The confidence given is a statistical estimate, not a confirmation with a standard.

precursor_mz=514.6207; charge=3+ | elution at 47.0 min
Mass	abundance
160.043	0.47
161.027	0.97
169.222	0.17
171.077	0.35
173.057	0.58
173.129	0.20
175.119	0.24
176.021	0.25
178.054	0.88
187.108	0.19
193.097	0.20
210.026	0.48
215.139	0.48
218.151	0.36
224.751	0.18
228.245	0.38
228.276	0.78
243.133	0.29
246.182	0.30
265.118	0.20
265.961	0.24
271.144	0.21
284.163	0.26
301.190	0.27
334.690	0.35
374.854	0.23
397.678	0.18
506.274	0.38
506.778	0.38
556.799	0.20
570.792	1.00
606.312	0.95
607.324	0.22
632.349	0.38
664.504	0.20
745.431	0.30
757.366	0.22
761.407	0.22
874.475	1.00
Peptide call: INRFTLEHEAIAK 0.99
Mods: none; Precursor error: +2.7 ppm; Backbone bonds with an ion: 7 of 12; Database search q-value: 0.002; Residues whose order the peaks leave open: I1-T5, A12-K13
Peaks accounted for: y2+ (218.151); y6++ (334.690); b5+ (632.349); b6+ (745.431); b7+ (874.475); b8++ (506.274); b9++ (570.792); b10++ (606.312); b8++ 13C (506.778)

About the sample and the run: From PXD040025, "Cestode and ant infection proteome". Taxon: Temnothorax nylanderi. Proteins were subjected to digestion with trypsin. Instrument: Q Exactive HF, HCD.